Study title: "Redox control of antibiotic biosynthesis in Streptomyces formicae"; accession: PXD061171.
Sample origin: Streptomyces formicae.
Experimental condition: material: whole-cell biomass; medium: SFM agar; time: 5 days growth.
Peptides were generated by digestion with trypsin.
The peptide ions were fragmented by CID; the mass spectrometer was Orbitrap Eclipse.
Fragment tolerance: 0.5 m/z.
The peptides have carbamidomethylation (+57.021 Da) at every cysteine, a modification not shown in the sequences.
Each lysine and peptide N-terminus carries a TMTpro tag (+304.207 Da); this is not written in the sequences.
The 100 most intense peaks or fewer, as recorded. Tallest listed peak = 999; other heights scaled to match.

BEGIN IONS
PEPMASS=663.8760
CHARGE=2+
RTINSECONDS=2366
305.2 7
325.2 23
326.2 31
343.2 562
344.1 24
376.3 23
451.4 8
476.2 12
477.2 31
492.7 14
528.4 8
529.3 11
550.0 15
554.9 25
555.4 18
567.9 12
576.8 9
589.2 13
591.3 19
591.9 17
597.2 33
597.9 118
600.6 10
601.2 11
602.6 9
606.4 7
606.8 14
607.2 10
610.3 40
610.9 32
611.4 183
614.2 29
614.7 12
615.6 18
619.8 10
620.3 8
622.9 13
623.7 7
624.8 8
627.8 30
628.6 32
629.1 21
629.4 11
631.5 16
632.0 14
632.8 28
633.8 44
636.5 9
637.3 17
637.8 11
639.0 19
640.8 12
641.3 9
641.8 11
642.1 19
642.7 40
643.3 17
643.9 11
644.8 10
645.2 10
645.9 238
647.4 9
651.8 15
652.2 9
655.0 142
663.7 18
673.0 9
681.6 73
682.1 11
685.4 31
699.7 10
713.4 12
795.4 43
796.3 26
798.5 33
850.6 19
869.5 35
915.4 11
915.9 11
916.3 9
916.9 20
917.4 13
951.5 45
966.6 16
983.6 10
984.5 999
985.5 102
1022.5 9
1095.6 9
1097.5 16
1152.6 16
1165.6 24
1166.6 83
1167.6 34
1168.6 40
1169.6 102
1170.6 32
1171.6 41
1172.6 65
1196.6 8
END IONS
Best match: ATHALADPAR
ID confidence: 0.99
Mods: only the fixed ones
Theoretical neutral mass: 1325.7376 Da
Precursor error: -0.1 ppm
Matched intensity: 49%
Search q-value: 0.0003
Protein: Bacterial transcriptional activator domain-containing protein (KY5_4695, A0A291QE28)
Protein positions: 970-979
Observed mass: 1325.737 Da
Peaks accounted for:
984.5	b7
343.2	y3
655.0	p-H2O(2+)
985.5	b7 13C
951.5	y9
869.5	b6
798.5	b5
477.2	b2
326.2	y3-NH3
685.4	b4
614.2	b3
376.3	b1
325.2	y3-H2O